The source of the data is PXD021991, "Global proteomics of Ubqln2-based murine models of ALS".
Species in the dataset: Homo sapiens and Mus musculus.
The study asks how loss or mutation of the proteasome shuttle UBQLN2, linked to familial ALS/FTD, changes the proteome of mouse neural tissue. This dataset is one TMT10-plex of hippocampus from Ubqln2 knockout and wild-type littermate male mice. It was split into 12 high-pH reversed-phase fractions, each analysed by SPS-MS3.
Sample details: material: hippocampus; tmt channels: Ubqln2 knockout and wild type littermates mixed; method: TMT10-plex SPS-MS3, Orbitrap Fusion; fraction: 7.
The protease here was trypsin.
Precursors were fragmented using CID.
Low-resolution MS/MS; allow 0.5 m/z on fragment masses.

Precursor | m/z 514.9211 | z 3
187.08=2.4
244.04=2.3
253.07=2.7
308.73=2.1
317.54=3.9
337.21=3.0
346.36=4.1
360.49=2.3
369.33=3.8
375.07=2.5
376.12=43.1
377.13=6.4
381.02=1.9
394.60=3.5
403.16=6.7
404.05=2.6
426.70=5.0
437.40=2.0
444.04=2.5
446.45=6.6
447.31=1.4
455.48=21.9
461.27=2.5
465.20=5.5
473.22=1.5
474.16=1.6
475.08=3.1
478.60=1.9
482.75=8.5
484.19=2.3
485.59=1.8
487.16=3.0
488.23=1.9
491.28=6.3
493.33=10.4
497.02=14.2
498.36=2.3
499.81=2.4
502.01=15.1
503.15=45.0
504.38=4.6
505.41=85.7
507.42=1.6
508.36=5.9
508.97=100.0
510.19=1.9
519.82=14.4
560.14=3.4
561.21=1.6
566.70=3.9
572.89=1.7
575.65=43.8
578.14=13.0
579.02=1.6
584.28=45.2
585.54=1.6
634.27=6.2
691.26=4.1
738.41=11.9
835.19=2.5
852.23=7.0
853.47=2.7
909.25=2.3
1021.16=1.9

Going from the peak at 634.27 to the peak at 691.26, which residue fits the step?
Subtraction gives 56.99, which matches the residue mass of glycine (G) (57.02).

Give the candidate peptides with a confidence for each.
(tmt)-SSSSC(cam)NGEEK(tmt)
Reliability: 0.99

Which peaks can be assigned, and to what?
y2 = 505.41; y3 = 634.27; y4 = 691.26; y5++ = 403.16; b3 = 491.28; b4 = 578.14; b5 = 738.41; b6 = 852.23; b6++ = 426.70; b7 = 909.25; b7++ = 455.48; b8++ = 519.82; b9++ = 584.28; y2-H2O = 487.16; b4-H2O = 560.14; y1 or a2 = 376.12; prec-H2O+++ = 508.97; b4-H2O iso1 = 561.21; b4 iso1 = 579.02

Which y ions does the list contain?
y2, y3, y4 and y5.

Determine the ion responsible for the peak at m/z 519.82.
Peak at m/z 519.82, assigned b8++: the first 8 residues (SSSSCNGE), charge 2+.

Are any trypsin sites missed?
Missed cleavages: none.

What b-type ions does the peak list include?
b3, b4, b5, b6, b7, b8 and b9.